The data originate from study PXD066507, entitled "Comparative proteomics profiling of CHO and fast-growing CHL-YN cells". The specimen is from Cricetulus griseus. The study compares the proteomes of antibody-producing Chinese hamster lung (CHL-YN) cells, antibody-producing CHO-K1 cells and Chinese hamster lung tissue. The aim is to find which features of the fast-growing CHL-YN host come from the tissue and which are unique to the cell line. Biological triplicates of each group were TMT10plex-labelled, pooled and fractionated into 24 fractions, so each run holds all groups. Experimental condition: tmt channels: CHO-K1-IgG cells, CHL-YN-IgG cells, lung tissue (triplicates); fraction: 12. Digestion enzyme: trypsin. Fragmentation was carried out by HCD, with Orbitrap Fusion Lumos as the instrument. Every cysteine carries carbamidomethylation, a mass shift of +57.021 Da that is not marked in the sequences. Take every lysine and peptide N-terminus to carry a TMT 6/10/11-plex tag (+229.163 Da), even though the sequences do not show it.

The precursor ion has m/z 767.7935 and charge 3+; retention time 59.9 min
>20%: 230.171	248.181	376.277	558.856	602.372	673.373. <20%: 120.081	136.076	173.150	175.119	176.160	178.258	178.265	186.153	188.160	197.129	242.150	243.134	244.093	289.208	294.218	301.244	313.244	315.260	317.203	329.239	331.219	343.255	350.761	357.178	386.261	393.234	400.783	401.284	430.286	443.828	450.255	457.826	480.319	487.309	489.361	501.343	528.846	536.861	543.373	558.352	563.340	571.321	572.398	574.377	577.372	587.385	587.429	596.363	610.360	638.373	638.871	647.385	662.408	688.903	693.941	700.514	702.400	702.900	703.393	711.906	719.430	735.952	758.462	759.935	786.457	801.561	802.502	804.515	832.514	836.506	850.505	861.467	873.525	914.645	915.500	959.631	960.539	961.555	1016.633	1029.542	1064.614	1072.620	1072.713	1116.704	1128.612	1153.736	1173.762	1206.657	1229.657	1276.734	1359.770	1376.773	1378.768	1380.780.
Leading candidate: SIQDIENVTLKPEK
Match confidence: 99%
Formula: C94[13C]12H180N21[15N]3O31
Calculated monoisotopic mass: 2300.3560 Da
Error: +1.2 ppm
Intensity explained: 41%
Cleavages seen: 11 of 13
Measured neutral mass: 2300.359 Da
Interpreted peaks:
tag ion	230.171
a1	289.208
b1	317.203
internal IQD	357.178
y1	376.277
b2	430.286
y4²⁺	480.319
y2-H2O	487.309
y5²⁺	536.861
internal TLK	572.398
y6²⁺	587.385
y3	602.372
b4	673.373
y8²⁺	693.941
y9²⁺	758.462
b5	786.457
b11²⁺	850.505
b6	915.500
y4	959.631
b7	1029.542
y5	1072.713
b8	1128.612
y6	1173.762
b9	1229.657